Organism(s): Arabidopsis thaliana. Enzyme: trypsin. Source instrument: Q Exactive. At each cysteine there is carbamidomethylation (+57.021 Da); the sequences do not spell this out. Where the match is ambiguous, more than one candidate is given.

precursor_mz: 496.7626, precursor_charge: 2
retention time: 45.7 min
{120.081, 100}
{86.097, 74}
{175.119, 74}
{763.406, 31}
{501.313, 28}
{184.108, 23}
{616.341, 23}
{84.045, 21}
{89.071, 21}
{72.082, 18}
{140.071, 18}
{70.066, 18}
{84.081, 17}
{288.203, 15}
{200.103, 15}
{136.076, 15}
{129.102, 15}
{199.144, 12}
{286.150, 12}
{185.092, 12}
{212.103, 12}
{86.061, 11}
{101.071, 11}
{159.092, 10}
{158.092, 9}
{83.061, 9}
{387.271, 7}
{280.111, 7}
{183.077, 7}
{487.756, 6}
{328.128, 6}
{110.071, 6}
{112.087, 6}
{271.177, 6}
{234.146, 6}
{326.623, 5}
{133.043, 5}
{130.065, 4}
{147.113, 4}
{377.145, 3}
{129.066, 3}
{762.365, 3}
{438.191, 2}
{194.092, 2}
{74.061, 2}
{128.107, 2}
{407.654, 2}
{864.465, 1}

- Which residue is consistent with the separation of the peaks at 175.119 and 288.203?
  A gap of 113.084 fits leucine or isoleucine (L/I), residue mass 113.084.

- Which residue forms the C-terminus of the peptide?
  Arginine (R).

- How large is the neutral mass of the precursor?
  The m/z less the proton mass (1.00728), all multiplied by 2, is 991.511 Da.

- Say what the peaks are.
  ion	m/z
immonium V	72.08
immonium T	74.06
immonium Q-NH3	84.05
immonium L/I	86.10
a1	101.07
immonium R-NH3	112.09
immonium F	120.08
y1-NH3	158.09
y1	175.12
b2-H2O	212.10
y2-NH3	271.18
y2	288.20
int FDN	377.15
y3	387.27
precursor-H2O++	487.76
y4	501.31
y5	616.34
y6	763.41
y7	864.47

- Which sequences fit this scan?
  QTFDNVLR (99%)

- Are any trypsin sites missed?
  No missed cleavages.

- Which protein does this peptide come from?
  Ras-related protein RABA2c (RABA2C, Q96283), residues 98 to 105 (other genes whose proteins hold it: 4).